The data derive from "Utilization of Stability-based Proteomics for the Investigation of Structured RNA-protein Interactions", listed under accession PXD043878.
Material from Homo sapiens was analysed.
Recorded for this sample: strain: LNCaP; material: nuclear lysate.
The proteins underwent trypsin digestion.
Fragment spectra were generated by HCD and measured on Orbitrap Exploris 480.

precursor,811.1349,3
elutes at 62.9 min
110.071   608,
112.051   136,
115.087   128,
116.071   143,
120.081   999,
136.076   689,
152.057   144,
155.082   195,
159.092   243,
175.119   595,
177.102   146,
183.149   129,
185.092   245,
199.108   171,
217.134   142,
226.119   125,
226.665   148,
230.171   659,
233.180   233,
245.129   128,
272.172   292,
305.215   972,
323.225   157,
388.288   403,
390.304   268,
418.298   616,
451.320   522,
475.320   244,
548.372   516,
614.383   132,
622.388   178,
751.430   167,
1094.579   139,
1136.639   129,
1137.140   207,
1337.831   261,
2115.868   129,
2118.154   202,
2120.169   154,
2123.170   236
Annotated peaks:
451.320 → y1
548.372 → y2
1337.831 → y8
418.298 → b1
475.320 → b2
622.388 → b3
751.430 → b4
1094.579 → b8
390.304 → a1
120.081 → imm F
136.076 → imm Y
305.215 → tag ion
Hits:
1) (tmtpro)-LGFEGGQTPFYIRIPK(tmtpro) (90%)
Modifications: a TMTpro tag on the N-terminus and a TMTpro tag on K16
Chemical formula: C103[13C]14H181N23[15N]4O28
Monoisotopic mass: 2430.3920 Da
Precursor error: -3.8 ppm
Bond coverage: 7 of 15
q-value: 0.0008
From protein: Large ribosomal subunit protein uL15m (MRPL15, Q9P015)
Neutral mass: 2430.383 Da